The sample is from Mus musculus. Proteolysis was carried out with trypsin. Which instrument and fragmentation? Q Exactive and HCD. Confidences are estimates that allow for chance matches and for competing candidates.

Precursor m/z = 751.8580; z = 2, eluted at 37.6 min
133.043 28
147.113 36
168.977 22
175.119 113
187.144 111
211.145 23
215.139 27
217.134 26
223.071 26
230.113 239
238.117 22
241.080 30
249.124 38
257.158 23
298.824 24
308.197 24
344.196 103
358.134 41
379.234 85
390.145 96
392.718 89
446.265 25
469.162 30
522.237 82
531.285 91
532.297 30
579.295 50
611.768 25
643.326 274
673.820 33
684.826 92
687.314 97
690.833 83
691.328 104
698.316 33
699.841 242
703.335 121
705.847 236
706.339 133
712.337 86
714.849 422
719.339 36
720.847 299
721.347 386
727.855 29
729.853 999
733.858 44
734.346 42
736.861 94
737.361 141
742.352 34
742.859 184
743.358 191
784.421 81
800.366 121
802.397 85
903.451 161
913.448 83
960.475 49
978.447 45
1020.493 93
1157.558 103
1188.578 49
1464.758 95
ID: EGDGQLTVGDAGLDR
Chance of being right: 0.90
Modified residues: none
Molecular formula: C60H99N19O26
Calculated monoisotopic mass: 1501.7009 Da
Mass error: +0.4 ppm
Cleavages seen: 5 of 14
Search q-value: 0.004
Taxon: Mus musculus
Measured neutral mass: 1501.701 Da
Residues whose order the peaks leave open: E1-L6, G9-D10, A11-D14
Peak labels:
mz,ion
743.358,p-H2O(2+) iso1
742.859,p-H2O(2+)
903.451,y9
703.335,y7
800.366,b8
175.119,y1
531.285,y5
802.397,y8
469.162,b5-H2O